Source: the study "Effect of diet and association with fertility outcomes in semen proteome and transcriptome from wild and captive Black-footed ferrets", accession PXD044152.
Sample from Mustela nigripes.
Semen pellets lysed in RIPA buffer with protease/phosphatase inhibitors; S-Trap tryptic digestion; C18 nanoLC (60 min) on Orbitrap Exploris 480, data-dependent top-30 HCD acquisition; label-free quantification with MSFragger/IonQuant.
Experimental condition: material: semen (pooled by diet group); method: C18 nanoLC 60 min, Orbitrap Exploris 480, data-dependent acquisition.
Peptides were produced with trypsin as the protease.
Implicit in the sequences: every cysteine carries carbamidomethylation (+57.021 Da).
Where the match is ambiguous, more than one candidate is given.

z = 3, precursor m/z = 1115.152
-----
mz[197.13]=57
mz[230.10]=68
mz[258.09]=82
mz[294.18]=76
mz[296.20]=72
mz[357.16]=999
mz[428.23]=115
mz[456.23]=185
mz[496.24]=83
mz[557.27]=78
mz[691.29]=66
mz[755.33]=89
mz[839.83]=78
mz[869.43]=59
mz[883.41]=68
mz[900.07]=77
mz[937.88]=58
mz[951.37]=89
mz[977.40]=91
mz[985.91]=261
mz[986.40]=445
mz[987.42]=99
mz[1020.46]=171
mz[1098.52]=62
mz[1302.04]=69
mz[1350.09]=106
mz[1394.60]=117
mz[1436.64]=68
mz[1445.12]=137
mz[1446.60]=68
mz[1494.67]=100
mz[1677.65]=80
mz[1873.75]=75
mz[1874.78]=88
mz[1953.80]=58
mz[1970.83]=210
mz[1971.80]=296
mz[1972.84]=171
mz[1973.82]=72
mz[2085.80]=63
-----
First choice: CPVVTGQCLMLNPPNHCETDHQCVSDFK
Certainty: highly likely, 90%
Modifications: only the fixed ones
Formula: C138H215N41O46S5
Intensity explained: 61%
Bonds covered: 10 of 27
Protein match: Antileukoproteinase (SLPI, M3Z1R4)
Location: 89-116
Neutral mass: 3342.434 Da
Order taken from the database: C1-P2, G6-N12, P14-D20, H21-Q22, C23-V24, S25-D26, F27-K28
Labelled peaks:
294.18 y2
496.24 y4
755.33 y6
1020.46 y8
1873.75 y15
1970.83 y16
985.91 y16++
258.09 b2
357.16 b3
456.23 b4
557.27 b5
1953.80 y16-NH3
977.40 y16-NH3++
230.10 a2
428.23 a4
197.13 internal-PV
296.20 internal-PVV
986.40 y16++ isotope